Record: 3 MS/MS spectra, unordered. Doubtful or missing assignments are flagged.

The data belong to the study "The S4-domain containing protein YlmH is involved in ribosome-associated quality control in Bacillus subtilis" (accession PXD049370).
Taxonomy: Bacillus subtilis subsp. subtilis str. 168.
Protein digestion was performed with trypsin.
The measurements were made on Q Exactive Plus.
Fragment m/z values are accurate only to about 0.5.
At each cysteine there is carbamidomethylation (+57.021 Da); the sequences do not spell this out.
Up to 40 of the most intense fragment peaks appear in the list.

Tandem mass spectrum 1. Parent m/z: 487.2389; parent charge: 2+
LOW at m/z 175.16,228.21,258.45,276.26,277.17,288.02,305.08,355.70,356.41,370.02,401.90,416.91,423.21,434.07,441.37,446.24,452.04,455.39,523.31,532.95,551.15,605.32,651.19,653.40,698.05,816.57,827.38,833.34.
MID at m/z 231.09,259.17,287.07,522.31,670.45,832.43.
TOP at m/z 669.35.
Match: (ac)-VYM(ox)VFEK
Conf.: 0.75
Close rivals: none of these (0.25)
Precursor neutral mass: 972.463 Da
Labelled peaks:
  276.26 y2
  423.21 y3
  522.31 y4
  669.35 y5
  832.43 y6
  416.91 y6²⁺
  305.08 b2
  452.04 b3
  551.15 b4
  827.38 b6
  259.17 y2-NH3
  651.19 y5-H2O
  287.07 b2-H2O
  434.07 b3-H2O
  277.17 a2
  670.45 y5 isotope
  833.34 y6 isotope

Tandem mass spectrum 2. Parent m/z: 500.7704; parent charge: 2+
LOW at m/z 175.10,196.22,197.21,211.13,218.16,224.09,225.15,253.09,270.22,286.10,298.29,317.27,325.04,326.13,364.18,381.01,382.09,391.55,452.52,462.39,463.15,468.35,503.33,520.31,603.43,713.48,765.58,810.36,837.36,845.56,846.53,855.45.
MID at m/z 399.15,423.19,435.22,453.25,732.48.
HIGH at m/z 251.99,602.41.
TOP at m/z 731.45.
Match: (ac)-LNEVGEVAK
Conf.: 0.60
Close rivals: none of these (0.40)
Precursor neutral mass: 999.526 Da
Labelled peaks:
  218.16 y2
  317.27 y3
  224.09 y4²⁺
  503.33 y5
  251.99 y5²⁺
  602.41 y6
  731.45 y7
  845.56 y8
  423.19 y8²⁺
  270.22 b2
  399.15 b3
  713.48 y7-H2O
  837.36 b8-NH3
  603.43 y6 isotope
  732.48 y7 isotope
  846.53 y8 isotope

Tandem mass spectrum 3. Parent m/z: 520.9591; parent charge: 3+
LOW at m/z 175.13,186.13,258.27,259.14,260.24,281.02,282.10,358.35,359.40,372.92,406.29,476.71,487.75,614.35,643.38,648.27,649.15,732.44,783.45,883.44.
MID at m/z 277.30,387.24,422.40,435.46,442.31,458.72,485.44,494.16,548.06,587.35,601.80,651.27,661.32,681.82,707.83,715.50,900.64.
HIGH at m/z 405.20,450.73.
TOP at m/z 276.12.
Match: VVDSFIGQQEVVLK
Conf.: 0.99
Formula: C71H117N17O22
Calculated monoisotopic mass: 1559.8559 Da
Protein's organism: Bacillus subtilis
Precursor neutral mass: 1559.855 Da
Labelled peaks:
  359.40 y3
  587.35 y5
  715.50 y6
  358.35 y6²⁺
  422.40 y7²⁺
  900.64 y8
  450.73 y8²⁺
  681.82 y12²⁺
  661.32 b6
  487.75 b9²⁺
  601.80 b11²⁺
  651.27 b12²⁺
  707.83 b13²⁺
  643.38 b6-H2O